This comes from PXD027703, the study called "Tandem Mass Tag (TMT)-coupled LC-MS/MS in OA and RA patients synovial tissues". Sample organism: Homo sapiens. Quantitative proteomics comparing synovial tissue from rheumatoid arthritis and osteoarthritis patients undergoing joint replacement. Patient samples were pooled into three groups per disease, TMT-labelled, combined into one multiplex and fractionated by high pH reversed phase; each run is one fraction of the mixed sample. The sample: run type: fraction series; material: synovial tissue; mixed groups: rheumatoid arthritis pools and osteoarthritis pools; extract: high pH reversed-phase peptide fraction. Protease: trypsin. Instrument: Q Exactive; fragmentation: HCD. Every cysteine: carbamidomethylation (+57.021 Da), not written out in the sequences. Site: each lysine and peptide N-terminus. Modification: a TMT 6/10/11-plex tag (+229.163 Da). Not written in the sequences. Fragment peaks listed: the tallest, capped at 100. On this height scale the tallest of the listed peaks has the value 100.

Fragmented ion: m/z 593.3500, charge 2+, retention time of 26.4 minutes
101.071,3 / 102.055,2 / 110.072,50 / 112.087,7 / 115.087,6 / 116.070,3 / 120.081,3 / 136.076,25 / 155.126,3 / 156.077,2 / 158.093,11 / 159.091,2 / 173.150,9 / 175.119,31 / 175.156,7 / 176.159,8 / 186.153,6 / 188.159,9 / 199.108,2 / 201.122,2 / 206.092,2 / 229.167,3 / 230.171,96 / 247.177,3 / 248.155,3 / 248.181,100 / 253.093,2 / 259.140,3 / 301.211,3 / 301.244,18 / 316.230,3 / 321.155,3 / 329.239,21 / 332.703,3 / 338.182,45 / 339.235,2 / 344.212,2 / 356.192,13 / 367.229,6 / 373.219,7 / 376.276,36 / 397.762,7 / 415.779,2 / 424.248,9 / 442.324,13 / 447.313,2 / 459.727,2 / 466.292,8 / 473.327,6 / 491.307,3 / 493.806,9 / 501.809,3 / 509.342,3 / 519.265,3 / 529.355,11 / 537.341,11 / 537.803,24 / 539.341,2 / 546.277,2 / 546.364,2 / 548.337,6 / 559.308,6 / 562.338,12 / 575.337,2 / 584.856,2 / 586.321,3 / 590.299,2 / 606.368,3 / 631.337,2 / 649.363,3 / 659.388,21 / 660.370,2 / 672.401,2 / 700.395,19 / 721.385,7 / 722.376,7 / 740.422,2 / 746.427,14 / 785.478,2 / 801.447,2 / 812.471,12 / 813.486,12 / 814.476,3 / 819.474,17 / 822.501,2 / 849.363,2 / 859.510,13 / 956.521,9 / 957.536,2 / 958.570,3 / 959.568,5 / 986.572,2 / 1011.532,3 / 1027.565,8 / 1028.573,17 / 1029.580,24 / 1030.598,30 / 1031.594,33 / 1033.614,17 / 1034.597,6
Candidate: HGLYLPTR (good)
PTMs: only the fixed ones | Elemental formula: C52[13C]4H89N14[15N]O13 | Calculated mass: 1184.6869 Da | Precursor error: -1.2 ppm | Explained intensity: 32% | Cleavages seen: 6 of 7 | Protein match: Fatty acid synthase (FASN, P49327) | Location: 1044-1051 | Taxon: Homo sapiens | Neutral mass: 1184.685 Da | Order not fixed by the main ion series: P6-T7
Assigned peaks: 110.072 = immonium H; 112.087 = immonium R-NH3; 136.076 = immonium Y; 158.093 = y1-NH3; 175.119 = y1; 230.171 = cleaved tag; 259.140 = y2-NH3; 339.235 = a1; 356.192 = y3-NH3; 367.229 = b1; 373.219 = y3; 424.248 = b2; 509.342 = a3; 537.341 = b3; 649.363 = y5; 672.401 = a4; 700.395 = b4; 801.447 = y7-H2O; 813.486 = b5; 819.474 = y7